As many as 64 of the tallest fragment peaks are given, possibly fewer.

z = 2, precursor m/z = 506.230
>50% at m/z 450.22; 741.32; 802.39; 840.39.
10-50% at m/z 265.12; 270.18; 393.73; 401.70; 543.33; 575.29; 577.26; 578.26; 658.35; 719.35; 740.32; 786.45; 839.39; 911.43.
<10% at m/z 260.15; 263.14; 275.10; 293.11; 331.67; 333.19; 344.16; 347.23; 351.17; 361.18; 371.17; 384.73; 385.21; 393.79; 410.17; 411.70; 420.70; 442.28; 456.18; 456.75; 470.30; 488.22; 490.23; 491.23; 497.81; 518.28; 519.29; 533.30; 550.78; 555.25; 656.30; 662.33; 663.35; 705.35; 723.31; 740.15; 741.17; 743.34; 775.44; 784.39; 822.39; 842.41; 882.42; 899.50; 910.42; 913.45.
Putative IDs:
1. EYGSGGQWK, 85%
Mods: none
Explained intensity: 11%
Cleavages seen: 6 of 8
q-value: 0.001
Specificity: one end was not made by the enzyme
Ion assignments:
* 265.12 = a2
* 275.10 = b2-H2O
* 293.11 = b2
* 331.67 = y6 2+
* 333.19 = y2
* 351.17 = y7-H2O 2+
* 518.28 = y4
* 575.29 = y5
* 662.33 = y6
* 719.35 = y7
* 882.42 = y8

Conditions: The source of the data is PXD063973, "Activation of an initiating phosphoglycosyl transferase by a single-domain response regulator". Biological source: Myxococcus xanthus DK 1622. Proteolysis was carried out with trypsin. The fragmentation method was HCD, and the measurements were made on Orbitrap Exploris 480.